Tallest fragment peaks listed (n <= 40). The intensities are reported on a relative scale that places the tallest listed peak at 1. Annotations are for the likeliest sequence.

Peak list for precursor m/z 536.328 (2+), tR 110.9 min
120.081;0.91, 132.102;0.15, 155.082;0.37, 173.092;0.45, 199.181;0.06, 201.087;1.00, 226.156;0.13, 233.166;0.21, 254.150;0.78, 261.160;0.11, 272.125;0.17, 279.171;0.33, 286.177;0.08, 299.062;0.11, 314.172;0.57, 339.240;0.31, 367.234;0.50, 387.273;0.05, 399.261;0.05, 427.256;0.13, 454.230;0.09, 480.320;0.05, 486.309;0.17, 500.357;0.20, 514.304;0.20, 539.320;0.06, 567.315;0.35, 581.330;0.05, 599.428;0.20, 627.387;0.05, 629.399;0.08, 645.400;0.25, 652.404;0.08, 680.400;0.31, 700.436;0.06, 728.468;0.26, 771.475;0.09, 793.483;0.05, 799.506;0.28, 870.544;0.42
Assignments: imm. F at 120.081; y1 at 132.102; internal PG at 155.082; a2 at 173.092; b2 at 201.087; internal PGV at 254.150; y2-H2O at 261.160; y2 at 279.171; a3 at 286.177; b3 at 314.172; internal IPGV at 367.234; a4 at 399.261; b4 at 427.256; internal PGVLF at 514.304; b6 at 581.330; y6 at 645.400; a7 at 652.404; b7 at 680.400; b8 at 793.483
Peptide: AEIIPGVLFI - confident, 99%
Molecular formula: C53H86N10O13 | Explained intensity: 65% | Source protein: RuvB-like 2 (RUVBL2, Q9Y230) | Residues: 289-298 | Precursor neutral mass: 1070.641 Da
Likely co-fragmented peptide: AEAAEVILRV (2+, m/z 535.82): b3 at 272.125; y3 at 387.273; y4 at 500.357; y5 at 599.428; y6 at 728.468; y7 at 799.506; y8 at 870.544

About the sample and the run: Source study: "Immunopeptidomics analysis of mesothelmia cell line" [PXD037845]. The sample is from Homo sapiens. Was there a digestion step? No, the peptides were measured without protease treatment. MS instrument: Orbitrap Fusion.